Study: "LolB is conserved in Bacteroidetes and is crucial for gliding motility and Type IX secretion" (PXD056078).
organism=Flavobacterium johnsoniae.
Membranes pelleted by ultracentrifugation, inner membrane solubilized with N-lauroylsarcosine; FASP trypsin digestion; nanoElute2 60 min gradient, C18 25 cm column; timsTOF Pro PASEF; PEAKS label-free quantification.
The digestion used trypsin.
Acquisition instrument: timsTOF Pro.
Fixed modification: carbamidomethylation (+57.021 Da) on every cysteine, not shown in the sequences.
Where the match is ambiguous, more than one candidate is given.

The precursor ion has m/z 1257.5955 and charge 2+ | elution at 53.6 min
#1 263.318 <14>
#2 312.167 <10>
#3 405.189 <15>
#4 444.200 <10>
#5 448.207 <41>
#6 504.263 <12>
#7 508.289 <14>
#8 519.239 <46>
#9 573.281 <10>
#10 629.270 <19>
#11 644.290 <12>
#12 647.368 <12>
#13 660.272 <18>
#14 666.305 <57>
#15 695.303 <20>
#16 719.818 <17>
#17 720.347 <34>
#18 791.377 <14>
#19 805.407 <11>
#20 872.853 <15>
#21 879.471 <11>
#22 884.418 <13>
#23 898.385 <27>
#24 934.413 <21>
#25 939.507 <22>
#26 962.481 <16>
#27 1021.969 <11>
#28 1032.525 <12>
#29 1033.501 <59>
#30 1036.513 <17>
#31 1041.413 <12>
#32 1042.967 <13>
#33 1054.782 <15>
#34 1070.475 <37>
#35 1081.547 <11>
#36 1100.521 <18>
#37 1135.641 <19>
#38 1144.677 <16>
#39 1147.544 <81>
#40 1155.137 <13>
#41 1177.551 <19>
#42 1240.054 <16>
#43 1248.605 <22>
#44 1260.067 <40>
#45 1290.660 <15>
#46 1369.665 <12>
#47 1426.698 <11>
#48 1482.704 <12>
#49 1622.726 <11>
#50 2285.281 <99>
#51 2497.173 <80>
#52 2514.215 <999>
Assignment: VWFADTALENPTVTAMTFAN(deam)GEK [0.50]
Peak annotations:
448.207	y4
504.263	b4
519.239	y5
666.305	y6
720.347	b6
791.377	b7
898.385	y8
1033.501	b9
1070.475	y10
1147.544	b10
1248.605	parent-H2O^2
1426.698	b13-H2O